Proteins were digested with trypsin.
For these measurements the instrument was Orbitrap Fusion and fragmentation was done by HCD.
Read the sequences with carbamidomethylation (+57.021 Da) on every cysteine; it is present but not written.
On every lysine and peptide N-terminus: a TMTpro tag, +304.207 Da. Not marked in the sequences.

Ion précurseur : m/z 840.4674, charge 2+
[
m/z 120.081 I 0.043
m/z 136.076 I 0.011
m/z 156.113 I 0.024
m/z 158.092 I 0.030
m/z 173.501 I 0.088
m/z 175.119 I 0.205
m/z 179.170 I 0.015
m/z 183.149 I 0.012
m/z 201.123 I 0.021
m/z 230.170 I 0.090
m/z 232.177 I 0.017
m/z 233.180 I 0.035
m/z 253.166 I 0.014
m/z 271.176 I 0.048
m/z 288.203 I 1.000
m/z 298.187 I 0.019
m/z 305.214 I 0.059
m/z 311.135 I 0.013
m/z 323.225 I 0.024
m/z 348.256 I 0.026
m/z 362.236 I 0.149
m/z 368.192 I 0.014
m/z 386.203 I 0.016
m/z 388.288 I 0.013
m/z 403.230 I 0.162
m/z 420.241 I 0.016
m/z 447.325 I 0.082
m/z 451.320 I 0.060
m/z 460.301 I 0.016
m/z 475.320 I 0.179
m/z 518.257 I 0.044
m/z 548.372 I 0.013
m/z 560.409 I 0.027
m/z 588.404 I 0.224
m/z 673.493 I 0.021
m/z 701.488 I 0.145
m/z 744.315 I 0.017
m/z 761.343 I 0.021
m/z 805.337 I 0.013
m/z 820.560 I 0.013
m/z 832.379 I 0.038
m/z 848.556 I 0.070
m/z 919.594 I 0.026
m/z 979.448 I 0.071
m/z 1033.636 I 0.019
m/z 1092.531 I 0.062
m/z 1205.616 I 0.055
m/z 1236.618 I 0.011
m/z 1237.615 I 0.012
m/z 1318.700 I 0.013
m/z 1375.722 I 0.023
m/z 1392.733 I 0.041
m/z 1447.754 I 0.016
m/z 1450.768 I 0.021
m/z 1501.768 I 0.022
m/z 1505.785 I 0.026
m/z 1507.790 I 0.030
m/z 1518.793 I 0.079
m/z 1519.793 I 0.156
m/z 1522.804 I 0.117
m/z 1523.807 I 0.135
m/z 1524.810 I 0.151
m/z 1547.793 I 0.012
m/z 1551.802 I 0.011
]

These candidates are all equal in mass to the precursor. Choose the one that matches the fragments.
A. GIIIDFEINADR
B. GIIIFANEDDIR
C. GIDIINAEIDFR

B, namely GIIIFANEDDIR. Compare the matched b and y ions: 9 for A, 18 for B and 5 for C.

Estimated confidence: 99%
Assigned peaks:
175.12  y1
288.20  y2
403.23  y3
518.26  y4
761.34  y6
832.38  y7
979.45  y8
1092.53  y9
1205.62  y10
1318.70  y11
362.24  b1
475.32  b2
588.40  b3
701.49  b4
848.56  b5
919.59  b6
1033.64  b7
1392.73  b10
158.09  y1-NH3
271.18  y2-NH3
386.20  y3-NH3
744.32  y6-NH3
447.33  a2
560.41  a3
673.49  a4
820.56  a5
120.08  immonium F
305.21  cleaved tag